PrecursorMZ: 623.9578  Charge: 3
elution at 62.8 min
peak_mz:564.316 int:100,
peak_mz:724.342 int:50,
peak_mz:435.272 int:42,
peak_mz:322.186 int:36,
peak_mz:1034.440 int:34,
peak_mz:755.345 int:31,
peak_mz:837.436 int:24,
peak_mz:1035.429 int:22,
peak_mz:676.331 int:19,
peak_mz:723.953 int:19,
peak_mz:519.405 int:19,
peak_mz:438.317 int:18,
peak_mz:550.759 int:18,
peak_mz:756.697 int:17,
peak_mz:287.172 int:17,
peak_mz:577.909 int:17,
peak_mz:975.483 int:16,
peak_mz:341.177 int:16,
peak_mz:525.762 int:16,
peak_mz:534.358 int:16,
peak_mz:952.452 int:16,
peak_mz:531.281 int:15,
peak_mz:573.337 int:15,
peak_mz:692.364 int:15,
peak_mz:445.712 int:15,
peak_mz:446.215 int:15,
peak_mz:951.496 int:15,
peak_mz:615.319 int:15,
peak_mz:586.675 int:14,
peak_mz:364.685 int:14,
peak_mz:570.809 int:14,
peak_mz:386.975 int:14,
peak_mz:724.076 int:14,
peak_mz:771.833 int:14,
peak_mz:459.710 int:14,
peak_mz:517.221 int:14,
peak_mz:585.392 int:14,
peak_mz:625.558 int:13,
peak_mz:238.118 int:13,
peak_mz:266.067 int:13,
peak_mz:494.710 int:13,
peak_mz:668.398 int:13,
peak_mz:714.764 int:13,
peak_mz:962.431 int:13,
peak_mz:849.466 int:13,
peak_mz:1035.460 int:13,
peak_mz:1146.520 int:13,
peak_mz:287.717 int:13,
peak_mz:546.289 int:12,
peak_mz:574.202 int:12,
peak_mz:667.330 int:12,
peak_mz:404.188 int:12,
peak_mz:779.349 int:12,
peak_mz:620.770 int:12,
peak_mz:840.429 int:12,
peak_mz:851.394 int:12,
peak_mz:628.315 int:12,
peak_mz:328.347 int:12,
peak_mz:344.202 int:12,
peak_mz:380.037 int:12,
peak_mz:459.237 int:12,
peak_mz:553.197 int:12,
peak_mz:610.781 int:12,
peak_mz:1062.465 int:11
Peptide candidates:
* GDIHGQFYDLC(+57.02)ELFR	almost certain, 99%
PTMs: carbamidomethylation on C11
Theoretical neutral mass: 1868.8516 Da
Matched intensity: 30%
Protein: Serine/threonine-protein phosphatase 6 catalytic subunit (PPP6C, O00743)
Taxon: Homo sapiens
Measured neutral mass: 1868.852 Da
Residues the ladder does not order: G1-F7, F14-R15
Fragment matches:
peak_mz:564.316 int:100 label:y(4),
peak_mz:724.342 int:50 label:y(5),
peak_mz:435.272 int:42 label:y(3),
peak_mz:322.186 int:36 label:y(2),
peak_mz:1034.440 int:34 label:n/a,
peak_mz:755.345 int:31 label:b(7),
peak_mz:837.436 int:24 label:y(6),
peak_mz:1035.429 int:22 label:n/a,
peak_mz:676.331 int:19 label:n/a,
peak_mz:723.953 int:19 label:n/a,
peak_mz:519.405 int:19 label:n/a,
peak_mz:438.317 int:18 label:n/a,
peak_mz:550.759 int:18 label:n/a,
peak_mz:756.697 int:17 label:n/a,
peak_mz:287.172 int:17 label:n/a,
peak_mz:577.909 int:17 label:n/a,
peak_mz:975.483 int:16 label:n/a,
peak_mz:341.177 int:16 label:n/a,
peak_mz:525.762 int:16 label:n/a,
peak_mz:534.358 int:16 label:n/a,
peak_mz:952.452 int:16 label:y(7),
peak_mz:531.281 int:15 label:n/a,
peak_mz:573.337 int:15 label:n/a,
peak_mz:692.364 int:15 label:n/a,
peak_mz:445.712 int:15 label:n/a,
peak_mz:446.215 int:15 label:n/a,
peak_mz:951.496 int:15 label:n/a,
peak_mz:615.319 int:15 label:n/a,
peak_mz:586.675 int:14 label:n/a,
peak_mz:364.685 int:14 label:n/a,
peak_mz:570.809 int:14 label:n/a,
peak_mz:386.975 int:14 label:n/a,
peak_mz:724.076 int:14 label:n/a,
peak_mz:771.833 int:14 label:n/a,
peak_mz:459.710 int:14 label:b(8) 2+,
peak_mz:517.221 int:14 label:b(9) 2+,
peak_mz:585.392 int:14 label:n/a,
peak_mz:625.558 int:13 label:n/a,
peak_mz:238.118 int:13 label:n/a,
peak_mz:266.067 int:13 label:n/a,
peak_mz:494.710 int:13 label:n/a,
peak_mz:668.398 int:13 label:n/a,
peak_mz:714.764 int:13 label:n/a,
peak_mz:962.431 int:13 label:n/a,
peak_mz:849.466 int:13 label:n/a,
peak_mz:1035.460 int:13 label:n/a,
peak_mz:1146.520 int:13 label:b(10),
peak_mz:287.717 int:13 label:n/a,
peak_mz:546.289 int:12 label:n/a,
peak_mz:574.202 int:12 label:n/a,
peak_mz:667.330 int:12 label:n/a,
peak_mz:404.188 int:12 label:n/a,
peak_mz:779.349 int:12 label:n/a,
peak_mz:620.770 int:12 label:n/a,
peak_mz:840.429 int:12 label:n/a,
peak_mz:851.394 int:12 label:n/a,
peak_mz:628.315 int:12 label:n/a,
peak_mz:328.347 int:12 label:n/a,
peak_mz:344.202 int:12 label:n/a,
peak_mz:380.037 int:12 label:n/a,
peak_mz:459.237 int:12 label:n/a,
peak_mz:553.197 int:12 label:n/a,
peak_mz:610.781 int:12 label:n/a,
peak_mz:1062.465 int:11 label:n/a

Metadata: The biological source of the sample is Homo sapiens. Recorded for this sample: strain: FreeStyle 293-F; material: cells; treatment: vehicle (DMSO); time: 10 min. Enzymatic digestion was performed using trypsin.